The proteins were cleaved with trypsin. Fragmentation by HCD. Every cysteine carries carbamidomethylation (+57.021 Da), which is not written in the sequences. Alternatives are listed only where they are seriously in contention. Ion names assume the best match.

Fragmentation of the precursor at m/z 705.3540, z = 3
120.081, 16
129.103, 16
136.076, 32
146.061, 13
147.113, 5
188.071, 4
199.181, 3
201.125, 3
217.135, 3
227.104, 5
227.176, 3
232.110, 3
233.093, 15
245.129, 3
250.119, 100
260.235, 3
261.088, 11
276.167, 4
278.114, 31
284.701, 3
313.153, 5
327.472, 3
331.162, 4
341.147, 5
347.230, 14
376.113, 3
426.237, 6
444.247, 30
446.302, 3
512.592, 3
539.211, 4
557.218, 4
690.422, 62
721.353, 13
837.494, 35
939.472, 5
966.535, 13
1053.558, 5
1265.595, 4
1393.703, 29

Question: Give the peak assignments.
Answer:
y1 147.113
y3 347.230
y4 446.302
y6 690.422
y7 837.494
y8 966.535
y9 1053.558
y12 1393.703
b2 278.114
b6 721.353
y1-H2O 129.103
b2-NH3 261.088
b3-NH3 376.113
a2 250.119
int SL 201.125
int FP-CO 217.135
int PE 227.104
int FP 245.129
int DSK-H2O 313.153
int DSK 331.162
int PEN 341.147
int DSKI 444.247
int PENSE 557.218
immonium F 120.081
immonium Y 136.076

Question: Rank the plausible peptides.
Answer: NYDSKIPENSEFPFVSLK, high, 99%

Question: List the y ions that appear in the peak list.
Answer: y1, y3, y4, y6, y7, y8, y9 and y12.

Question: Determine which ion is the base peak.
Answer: The peak at m/z 250.119 comes from a2, that is, the first 2 residues (NY), charge 1+, minus CO.